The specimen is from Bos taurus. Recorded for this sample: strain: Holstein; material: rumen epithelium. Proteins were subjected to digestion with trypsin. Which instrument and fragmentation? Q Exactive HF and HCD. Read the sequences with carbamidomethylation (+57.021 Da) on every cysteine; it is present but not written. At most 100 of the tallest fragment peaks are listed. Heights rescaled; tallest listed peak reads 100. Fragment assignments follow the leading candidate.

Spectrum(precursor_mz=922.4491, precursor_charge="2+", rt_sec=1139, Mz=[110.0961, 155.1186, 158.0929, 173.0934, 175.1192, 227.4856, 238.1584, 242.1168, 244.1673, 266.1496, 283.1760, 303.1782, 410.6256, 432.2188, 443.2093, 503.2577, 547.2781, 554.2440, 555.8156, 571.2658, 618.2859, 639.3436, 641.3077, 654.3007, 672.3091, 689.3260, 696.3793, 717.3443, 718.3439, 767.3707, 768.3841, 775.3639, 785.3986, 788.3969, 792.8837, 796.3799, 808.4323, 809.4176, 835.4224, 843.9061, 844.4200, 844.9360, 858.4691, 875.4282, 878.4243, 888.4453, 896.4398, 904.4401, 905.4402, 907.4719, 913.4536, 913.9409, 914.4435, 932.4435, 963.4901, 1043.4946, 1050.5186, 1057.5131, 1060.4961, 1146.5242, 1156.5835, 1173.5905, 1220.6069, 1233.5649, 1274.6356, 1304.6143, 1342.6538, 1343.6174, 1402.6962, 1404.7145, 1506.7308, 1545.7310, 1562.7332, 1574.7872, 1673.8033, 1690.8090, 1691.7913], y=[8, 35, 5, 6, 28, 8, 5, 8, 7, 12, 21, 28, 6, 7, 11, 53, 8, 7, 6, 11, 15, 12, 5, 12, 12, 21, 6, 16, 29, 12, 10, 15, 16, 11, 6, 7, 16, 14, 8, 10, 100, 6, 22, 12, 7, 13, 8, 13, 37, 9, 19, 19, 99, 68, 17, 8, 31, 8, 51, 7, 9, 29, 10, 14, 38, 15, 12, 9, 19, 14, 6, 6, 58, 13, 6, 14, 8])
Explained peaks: 155.1186 b1, 158.0929 y1-NH3, 175.1192 y1, 266.1496 b2-NH3, 283.1760 b2, 303.1782 y2, 432.2188 y3, 443.2093 b3, 503.2577 y4, 618.2859 y5, 689.3260 y6, 913.4536 p-H2O 2+, 913.9409 p-NH3 2+
Leading candidate: (+26.02)-KQCANLETAIADAEQR (prob. 0.75)